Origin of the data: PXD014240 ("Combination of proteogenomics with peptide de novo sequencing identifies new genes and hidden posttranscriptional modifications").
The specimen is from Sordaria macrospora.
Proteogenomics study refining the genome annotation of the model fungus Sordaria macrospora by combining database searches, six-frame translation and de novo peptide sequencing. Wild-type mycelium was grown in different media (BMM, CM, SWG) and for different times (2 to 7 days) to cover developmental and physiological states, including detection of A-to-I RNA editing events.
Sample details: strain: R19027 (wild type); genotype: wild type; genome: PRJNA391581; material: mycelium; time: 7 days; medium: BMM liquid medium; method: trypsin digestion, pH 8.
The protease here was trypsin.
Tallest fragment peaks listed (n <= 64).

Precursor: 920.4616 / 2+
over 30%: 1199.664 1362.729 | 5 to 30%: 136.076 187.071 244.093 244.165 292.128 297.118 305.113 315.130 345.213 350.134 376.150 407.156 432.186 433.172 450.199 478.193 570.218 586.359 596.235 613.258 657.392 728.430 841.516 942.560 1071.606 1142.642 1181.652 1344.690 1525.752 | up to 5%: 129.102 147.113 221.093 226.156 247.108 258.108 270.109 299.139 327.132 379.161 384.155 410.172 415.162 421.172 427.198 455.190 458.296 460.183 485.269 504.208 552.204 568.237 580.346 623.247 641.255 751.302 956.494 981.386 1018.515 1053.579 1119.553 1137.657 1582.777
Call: ADAGYYGAETIAAQLTPK, probability 0.99
Formula: C82H126N20O28
Monoisotopic mass: 1838.9050 Da
Error: +2.0 ppm
Share of listed intensity explained: 82%
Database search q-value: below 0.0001
Order taken from the database: A1-D2
Assigned peaks: 1199.664 y(12) | 1362.729 y(13) | 942.560 y(9) | 1071.606 y(10) | 136.076 Imm-Y | 728.430 y(7) | 244.165 y(2) | 1142.642 y(11) | 450.199 a(5) | 478.193 b(5) | 315.130 b(4) | 657.392 y(6) | 292.128 internal-AGY | 345.213 y(3) | 841.516 y(8) | 407.156 internal-DAGY | 244.093 internal-DAG | 586.359 y(5) | 1181.652 y(12)-18 | 613.258 a(6) | 297.118 b(4)-18 | 187.071 b(2) | 221.093 internal-GY | 460.183 b(5)-18 | 641.255 b(6) | 623.247 b(6)-18 | 226.156 y(2)-18 | 421.172 internal-YGAE | 258.108 b(3) | 455.190 internal-AGYY | 384.155 internal-GYY | 147.113 y(1) | 299.139 internal-YY-28 | 327.132 internal-YY | 751.302 b(8)-18 | 458.296 y(4) | 129.102 y(1)-18 | 981.386 b(10)-18